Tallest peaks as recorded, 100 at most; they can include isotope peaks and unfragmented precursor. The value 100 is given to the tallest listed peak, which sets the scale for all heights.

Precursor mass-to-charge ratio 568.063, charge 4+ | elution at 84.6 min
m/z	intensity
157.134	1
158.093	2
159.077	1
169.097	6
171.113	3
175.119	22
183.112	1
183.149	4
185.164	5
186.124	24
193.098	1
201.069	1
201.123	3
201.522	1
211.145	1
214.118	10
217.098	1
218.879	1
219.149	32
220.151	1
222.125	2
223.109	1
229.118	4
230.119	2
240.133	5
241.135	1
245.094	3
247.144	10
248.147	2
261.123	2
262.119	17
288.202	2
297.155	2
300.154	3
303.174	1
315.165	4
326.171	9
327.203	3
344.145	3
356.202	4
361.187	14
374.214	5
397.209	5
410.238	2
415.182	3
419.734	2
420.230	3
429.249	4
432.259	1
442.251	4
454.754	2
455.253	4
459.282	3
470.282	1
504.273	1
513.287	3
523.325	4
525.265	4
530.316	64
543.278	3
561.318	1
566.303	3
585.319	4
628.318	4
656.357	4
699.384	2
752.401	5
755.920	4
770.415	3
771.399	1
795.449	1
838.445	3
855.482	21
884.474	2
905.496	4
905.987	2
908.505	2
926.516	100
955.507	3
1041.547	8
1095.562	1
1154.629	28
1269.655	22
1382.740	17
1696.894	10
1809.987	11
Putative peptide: VFNVLGEKIDLDAPIDAGARR - 0.99
Modifications: none
Calculated monoisotopic mass: 2268.2226 Da
Explained intensity: 84%
Bonds covered: 14 of 20
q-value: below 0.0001
Measured neutral mass: 2268.223 Da
Order not shown by the fragments: V1-F2, G6-E7, P14-D16, G18-R20
Assigned peaks: {"175.119": "y1", "459.282": "y4", "530.316": "y5", "855.482": "y8", "926.516": "y9", "1041.547": "y10", "1154.629": "y11", "1269.655": "y12", "1382.740": "y13", "755.920": "y14²⁺", "1696.894": "y16", "566.303": "y16³⁺", "1809.987": "y17", "905.496": "y17²⁺", "247.144": "b2", "361.187": "b3", "158.093": "y1-NH3", "513.287": "y5-NH3", "628.318": "y6-NH3", "419.734": "y8-NH3²⁺", "908.505": "y9-H2O", "454.754": "y9-H2O²⁺", "455.253": "y9-NH3²⁺", "219.149": "a2", "169.097": "internal-AP", "171.113": "internal-LG", "183.149": "internal-PI-CO", "186.124": "internal-NV-CO", "201.123": "internal-ID-CO", "211.145": "internal-PI", "214.118": "internal-NV", "229.118": "internal-ID", "262.119": "internal-FN", "297.155": "internal-GEK-H2O", "300.154": "internal-LGE", "315.165": "internal-GEK", "326.171": "internal-PID", "327.203": "internal-NVL", "344.145": "internal-DLD", "356.202": "internal-AGAR", "397.209": "internal-LDAP", "415.182": "internal-DLDA", "525.265": "internal-PIDAGA", "220.151": "a2 iso1", "248.147": "b2 iso1"}

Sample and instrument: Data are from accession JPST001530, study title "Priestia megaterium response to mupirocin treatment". Organism(s): Priestia megaterium NBRC 15308 = ATCC 14581. Sample details: strain: NBRC 15308 (ATCC 14581). Enzyme: trypsin. The mass spectrometer used for acquisition was Q Exactive.